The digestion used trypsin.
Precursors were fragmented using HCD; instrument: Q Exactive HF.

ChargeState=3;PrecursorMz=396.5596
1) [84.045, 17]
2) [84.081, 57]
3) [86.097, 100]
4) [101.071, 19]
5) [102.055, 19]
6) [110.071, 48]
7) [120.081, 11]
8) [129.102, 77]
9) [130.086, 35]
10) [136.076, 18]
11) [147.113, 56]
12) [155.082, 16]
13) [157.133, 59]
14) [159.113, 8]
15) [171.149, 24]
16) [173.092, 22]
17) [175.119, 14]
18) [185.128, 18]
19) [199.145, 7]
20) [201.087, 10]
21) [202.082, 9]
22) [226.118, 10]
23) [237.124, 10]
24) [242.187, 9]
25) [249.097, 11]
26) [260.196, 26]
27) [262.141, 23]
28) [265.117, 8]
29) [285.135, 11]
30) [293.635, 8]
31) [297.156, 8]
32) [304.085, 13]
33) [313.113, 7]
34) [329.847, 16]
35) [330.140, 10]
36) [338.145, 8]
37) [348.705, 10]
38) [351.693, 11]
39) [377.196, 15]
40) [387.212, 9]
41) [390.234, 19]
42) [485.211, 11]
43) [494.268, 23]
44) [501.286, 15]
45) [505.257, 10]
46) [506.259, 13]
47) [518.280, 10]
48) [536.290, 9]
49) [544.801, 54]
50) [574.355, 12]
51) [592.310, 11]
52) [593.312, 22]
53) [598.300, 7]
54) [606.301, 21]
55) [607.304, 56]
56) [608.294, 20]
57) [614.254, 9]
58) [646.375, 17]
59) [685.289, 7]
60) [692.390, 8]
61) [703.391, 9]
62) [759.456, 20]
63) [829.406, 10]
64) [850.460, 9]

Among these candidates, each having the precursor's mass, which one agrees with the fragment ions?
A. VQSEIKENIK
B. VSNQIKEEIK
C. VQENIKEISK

(B)
The b and y ion matches total 3 for A, 7 for B and 2 for C.

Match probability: 0.99
Fragment matches: 147.113 y(1) +K; 260.196 y(2) +I; 518.280 y(4) +EE; 646.375 y(5) +K; 759.456 y(6) +I; 501.286 y(8)^2 +NQ; 544.801 y(9)^2 +S; 129.102 y(1)-H2O; 130.086 y(1)-NH3; 242.187 y(2)-H2O; 536.290 y(9)-NH3^2; 159.113 a(2); 330.140 internal SNQ; 84.045 imm(E-H2O); 84.081 imm(K-NH3); 86.097 imm(L/I); 101.071 imm(Q); 102.055 imm(E)
Probably co-isolated: AEHFEALKDK (3+, m/z 396.54): 201.087 b(2); 262.141 y(2); 338.145 b(3); 390.234 y(3); 485.211 b(4); 574.355 y(5); 614.254 b(5); 685.289 b(6); 850.460 y(7)